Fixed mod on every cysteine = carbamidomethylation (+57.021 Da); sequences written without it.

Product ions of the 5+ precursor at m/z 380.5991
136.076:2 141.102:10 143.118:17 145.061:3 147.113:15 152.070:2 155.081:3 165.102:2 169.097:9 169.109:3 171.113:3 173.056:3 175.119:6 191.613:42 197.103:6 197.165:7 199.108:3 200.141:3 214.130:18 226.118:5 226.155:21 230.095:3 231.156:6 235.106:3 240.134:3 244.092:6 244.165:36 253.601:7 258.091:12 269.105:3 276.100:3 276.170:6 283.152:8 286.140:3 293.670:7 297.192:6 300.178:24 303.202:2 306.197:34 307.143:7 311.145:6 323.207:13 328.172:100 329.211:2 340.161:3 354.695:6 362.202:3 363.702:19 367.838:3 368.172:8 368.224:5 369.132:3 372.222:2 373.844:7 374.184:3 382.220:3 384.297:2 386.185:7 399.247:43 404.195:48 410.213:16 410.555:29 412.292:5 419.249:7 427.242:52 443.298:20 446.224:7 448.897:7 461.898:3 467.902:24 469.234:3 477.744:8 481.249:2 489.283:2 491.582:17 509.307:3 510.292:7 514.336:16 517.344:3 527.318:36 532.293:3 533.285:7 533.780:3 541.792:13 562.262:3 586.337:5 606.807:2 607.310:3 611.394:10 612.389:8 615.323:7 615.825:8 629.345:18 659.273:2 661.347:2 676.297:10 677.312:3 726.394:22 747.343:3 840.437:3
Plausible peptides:
  RGNVAGDFKNNPPKPCK (confidence 99%)
Elemental formula: C81H131N27O24S; Precursor mass error: +0.5 ppm; Backbone bonds with an ion: 15 of 16; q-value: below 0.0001; Observed mass: 1897.959 Da; Residues whose order the peaks leave open: R1-G2
Marked peaks:
ion	m/z
internal-VA-CO	143.118
internal-GD-CO	145.061
y1	147.113
internal-VA	171.113
internal-GD	173.056
b2-NH3	197.103
b2	214.130
internal-PK	226.155
internal-PC-CO	230.095
internal-AGD	244.092
internal-PC	258.091
internal-FK	276.170
a3	300.178
y2	307.143
b3-NH3	311.145
internal-PPK	323.207
b3	328.172
y6(2+)	363.702
y3-H2O	386.185
a4	399.247
y3	404.195
b4-NH3	410.213
y10(3+)	410.555
b4	427.242
y11(3+)	448.897
y12(3+)	467.902
y8-NH3(2+)	469.234
y8(2+)	477.744
b5-NH3	481.249
y13(3+)	491.582
y4	532.293
y9(2+)	541.792
y10-NH3(2+)	606.807
y10-NH3(2+) 13C	607.310
y10(2+)	615.323
y10(2+) 13C	615.825
y5	629.345
y6	726.394
y7	840.437

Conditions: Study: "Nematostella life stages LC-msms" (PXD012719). Derived from Nematostella vectensis. Enzyme: trypsin. Spectra were recorded on Q Exactive using HCD fragmentation.